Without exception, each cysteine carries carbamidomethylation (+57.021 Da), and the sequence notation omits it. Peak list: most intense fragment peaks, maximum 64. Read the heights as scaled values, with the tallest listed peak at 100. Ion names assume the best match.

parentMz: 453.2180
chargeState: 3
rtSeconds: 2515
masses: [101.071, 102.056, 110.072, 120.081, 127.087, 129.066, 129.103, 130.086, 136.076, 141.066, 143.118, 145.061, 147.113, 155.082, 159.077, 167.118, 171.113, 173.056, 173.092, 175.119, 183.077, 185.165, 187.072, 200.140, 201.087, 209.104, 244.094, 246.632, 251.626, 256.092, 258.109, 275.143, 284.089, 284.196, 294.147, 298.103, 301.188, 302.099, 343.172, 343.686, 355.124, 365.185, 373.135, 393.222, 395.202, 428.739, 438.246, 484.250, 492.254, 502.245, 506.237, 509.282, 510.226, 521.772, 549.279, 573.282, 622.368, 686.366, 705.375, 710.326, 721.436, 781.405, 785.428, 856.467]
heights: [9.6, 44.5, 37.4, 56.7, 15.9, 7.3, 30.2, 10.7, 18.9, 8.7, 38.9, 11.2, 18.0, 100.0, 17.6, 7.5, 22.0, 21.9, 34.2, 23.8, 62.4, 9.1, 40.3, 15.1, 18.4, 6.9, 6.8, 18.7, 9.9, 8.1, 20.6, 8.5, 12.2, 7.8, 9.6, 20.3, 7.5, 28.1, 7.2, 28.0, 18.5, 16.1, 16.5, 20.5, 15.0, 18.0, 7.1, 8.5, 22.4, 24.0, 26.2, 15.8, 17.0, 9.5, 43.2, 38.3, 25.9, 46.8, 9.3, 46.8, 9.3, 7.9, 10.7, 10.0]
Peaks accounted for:
y1 147.113
y2 294.147
y3 365.185
y4 502.245
y4 2+ 251.626
y5 573.282
y6 686.366
y6 2+ 343.686
y7 785.428
y7 2+ 393.222
y8 856.467
y8 2+ 428.739
y10 2+ 521.772
b2 201.087
b4 373.135
y1-H2O 129.103
y1-NH3 130.086
y3-CH4SO 301.188
y4-CH4SO 438.246
y5-CH4SO 509.282
y6-CH4SO 622.368
y7-CH4SO 721.436
b2-H2O 183.077
b3-H2O 298.103
b4-H2O 355.124
a1 102.056
a2 173.092
internal ADG 244.094
internal GEA 258.109
internal DGE-H2O 284.089
internal AVL 284.196
internal DGE 302.099
imm(H) 110.072
Best match: EADGEAVLAHAM[Oxidation]K
ID confidence: near certain, 99%
PTMs: oxidation on M12
Calculated mass: 1356.6344 Da
Intensity explained: 51%
Backbone bonds with an ion: 11 of 12
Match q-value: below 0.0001
Protein: NADH-quinone oxidoreductase (Pden_2241, A1B489)
Location: 454-466
Taxon: Paracoccus denitrificans
Neutral mass: 1356.632 Da
Order not fixed by the main ion series: E1-A2

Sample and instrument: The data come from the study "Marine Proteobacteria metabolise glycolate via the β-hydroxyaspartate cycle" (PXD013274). This one is from Paracoccus denitrificans PD1222. Sample details: strain: PD1222; material: cells; time: mid-exponential phase; extract: SDS lysate, tryptic peptides (SP3). Digestion protease: trypsin. Which instrument? Q Exactive.